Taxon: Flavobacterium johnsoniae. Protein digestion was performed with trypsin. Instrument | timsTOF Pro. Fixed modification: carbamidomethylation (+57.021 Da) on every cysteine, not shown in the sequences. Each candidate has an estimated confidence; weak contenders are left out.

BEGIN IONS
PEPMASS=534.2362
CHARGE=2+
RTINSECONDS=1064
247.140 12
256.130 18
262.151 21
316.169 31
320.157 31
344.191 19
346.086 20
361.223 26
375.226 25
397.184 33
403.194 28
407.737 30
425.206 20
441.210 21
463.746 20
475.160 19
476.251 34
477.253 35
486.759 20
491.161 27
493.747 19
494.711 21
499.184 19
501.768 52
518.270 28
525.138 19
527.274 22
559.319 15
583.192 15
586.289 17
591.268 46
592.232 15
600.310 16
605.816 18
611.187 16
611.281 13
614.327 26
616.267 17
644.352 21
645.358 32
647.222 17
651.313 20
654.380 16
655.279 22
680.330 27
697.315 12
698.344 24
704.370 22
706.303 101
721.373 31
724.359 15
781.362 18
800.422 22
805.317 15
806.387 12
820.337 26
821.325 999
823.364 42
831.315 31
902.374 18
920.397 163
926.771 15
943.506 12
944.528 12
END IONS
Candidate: FVDDDDSVR (prob. 0.99)
PTMs: none | Molecular formula: C44H66N12O19 | Theoretical neutral mass: 1066.4567 Da | Bond coverage: 6 of 8 | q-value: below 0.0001 | Observed mass: 1066.458 Da | Residues whose order the peaks leave open: S7-R9
What each peak is: b_2 = 247.14, y_3-NH3 = 344.19, y_3 = 361.22, y_4 = 476.25, y_5 = 591.27, b_5 = 592.23, y_6 = 706.30, y_7 = 821.33, y_8-H2O = 902.37, y_8 = 920.40